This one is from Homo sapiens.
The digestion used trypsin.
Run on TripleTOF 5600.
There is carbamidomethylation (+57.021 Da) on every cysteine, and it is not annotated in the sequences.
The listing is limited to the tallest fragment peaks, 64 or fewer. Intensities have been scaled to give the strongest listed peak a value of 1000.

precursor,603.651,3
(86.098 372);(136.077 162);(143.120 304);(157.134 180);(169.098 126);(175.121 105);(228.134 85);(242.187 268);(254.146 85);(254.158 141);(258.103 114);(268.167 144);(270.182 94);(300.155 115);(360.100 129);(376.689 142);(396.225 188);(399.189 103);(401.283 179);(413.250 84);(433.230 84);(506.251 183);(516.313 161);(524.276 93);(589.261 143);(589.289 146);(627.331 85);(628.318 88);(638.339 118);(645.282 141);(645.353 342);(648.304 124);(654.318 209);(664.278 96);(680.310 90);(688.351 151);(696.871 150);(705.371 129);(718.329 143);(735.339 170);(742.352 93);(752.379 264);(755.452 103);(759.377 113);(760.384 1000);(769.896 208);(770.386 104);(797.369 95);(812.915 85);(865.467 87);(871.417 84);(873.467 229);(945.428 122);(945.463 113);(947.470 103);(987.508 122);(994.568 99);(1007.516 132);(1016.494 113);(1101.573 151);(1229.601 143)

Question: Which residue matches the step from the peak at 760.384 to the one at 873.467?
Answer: The spacing of 113.083 matches leucine or isoleucine (L/I), whose residue mass is 113.084.

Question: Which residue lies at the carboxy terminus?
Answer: That is arginine (R).

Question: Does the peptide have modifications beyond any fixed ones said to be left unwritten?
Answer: None.

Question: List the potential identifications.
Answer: ALPAVQQNNLDEDLIR
Confidence: 0.99
Other possibilities: none close

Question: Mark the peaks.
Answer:
mz,ion
175.121,y1
401.283,y3
516.313,y4
645.353,y5
760.384,y6
873.467,y7
987.508,y8
1101.573,y9
1229.601,y10
812.915,y14++
628.318,y5-NH3
157.134,a2
268.167,int PAV
360.100,int DED
396.225,int PAVQ
86.098,L/I immonium

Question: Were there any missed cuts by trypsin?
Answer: None.